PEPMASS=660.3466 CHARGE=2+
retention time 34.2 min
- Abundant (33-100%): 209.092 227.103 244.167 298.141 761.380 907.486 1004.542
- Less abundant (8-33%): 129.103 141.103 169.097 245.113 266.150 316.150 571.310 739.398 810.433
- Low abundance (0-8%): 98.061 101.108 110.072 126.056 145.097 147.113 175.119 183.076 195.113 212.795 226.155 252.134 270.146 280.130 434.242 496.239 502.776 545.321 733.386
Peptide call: [+42.0106]-TTAPPAPAPTEPK
How sure: high
Close rivals: none close
Formula: C59H94N14O20; Calculated mass: 1318.6769 Da; Intensity explained: 76%; Backbone bonds with an ion: 8 of 12; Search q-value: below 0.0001; Order taken from the database: T1-T2, P7-A8, P9-E11
Explained peaks: {"147.113": "y1 +K", "244.167": "y2 +P", "571.310": "y5 +PTE", "739.398": "y7 +PA", "810.433": "y8 +A", "907.486": "y9 +P", "1004.542": "y10 +P", "502.776": "y10 2+", "245.113": "b2 +[+42.0106]-TT", "316.150": "b3 +A", "129.103": "y1-H2O", "226.155": "y2-H2O", "227.103": "b2-H2O", "298.141": "b3-H2O", "141.103": "internal AP-CO", "169.097": "internal AP", "195.113": "internal PP", "252.134": "internal TAP-H2O", "266.150": "internal APP", "270.146": "internal TAP", "434.242": "internal PPAPA", "496.239": "internal PAPTE", "101.108": "imm. K"}

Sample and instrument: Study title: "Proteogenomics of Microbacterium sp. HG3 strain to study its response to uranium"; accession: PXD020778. The sample was taken from Microbacterium sp. Sample details: strain: HG3. Digestion enzyme: trypsin. What were the spectra measured on? Q Exactive HF.